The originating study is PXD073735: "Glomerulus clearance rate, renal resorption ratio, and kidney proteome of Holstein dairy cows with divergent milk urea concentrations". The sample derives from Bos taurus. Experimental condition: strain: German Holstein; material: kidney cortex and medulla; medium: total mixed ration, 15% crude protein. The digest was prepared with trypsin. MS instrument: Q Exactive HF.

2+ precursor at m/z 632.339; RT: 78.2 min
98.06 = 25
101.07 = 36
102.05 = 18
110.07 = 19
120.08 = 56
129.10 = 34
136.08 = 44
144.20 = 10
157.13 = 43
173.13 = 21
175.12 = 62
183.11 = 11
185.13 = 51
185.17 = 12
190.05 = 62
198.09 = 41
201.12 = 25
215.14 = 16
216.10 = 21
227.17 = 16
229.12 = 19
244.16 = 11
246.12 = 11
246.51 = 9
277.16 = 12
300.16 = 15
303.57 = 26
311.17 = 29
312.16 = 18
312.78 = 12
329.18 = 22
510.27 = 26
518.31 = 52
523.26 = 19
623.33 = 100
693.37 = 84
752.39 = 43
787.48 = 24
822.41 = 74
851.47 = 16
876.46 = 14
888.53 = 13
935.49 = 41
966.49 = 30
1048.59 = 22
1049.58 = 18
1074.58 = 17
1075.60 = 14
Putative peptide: QSILEGLNFSR (prob. 99%)
PTMs: none | Formula: C55H90N16O18 | Share of listed intensity explained: 52% | Backbone bonds with an ion: 6 of 10 | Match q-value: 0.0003 | From protein: Constitutive coactivator of PPAR-gamma-like protein 1 (FAM120A, A6H7H1) | Location: 836-846 | Species: Bos taurus | Measured neutral mass: 1262.663 Da | Stretches of unproven order: Q1-S2, G6-L7, N8-S10
Explained peaks:
98.06 = 25 unknown
101.07 = 36 a1
102.05 = 18 Imm-E
110.07 = 19 unknown
120.08 = 56 Imm-F
129.10 = 34 unknown
136.08 = 44 unknown
144.20 = 10 unknown
157.13 = 43 unknown
173.13 = 21 SI-CO internal
175.12 = 62 y1
183.11 = 11 SI-H2O internal
185.13 = 51 unknown
185.17 = 12 unknown
190.05 = 62 unknown
198.09 = 41 b2-H2O
201.12 = 25 SI internal
215.14 = 16 unknown
216.10 = 21 b2
227.17 = 16 IL internal
229.12 = 19 unknown
244.16 = 11 unknown
246.12 = 11 unknown
246.51 = 9 unknown
277.16 = 12 unknown
300.16 = 15 LEG internal
303.57 = 26 unknown
311.17 = 29 b3-H2O
312.16 = 18 b3-NH3
312.78 = 12 unknown
329.18 = 22 b3
510.27 = 26 unknown
518.31 = 52 unknown
523.26 = 19 y4
623.33 = 100 precursor-H2O(2+)
693.37 = 84 y6
752.39 = 43 unknown
787.48 = 24 unknown
822.41 = 74 y7
851.47 = 16 unknown
876.46 = 14 unknown
888.53 = 13 unknown
935.49 = 41 y8
966.49 = 30 unknown
1048.59 = 22 y9
1049.58 = 18 unknown
1074.58 = 17 unknown
1075.60 = 14 unknown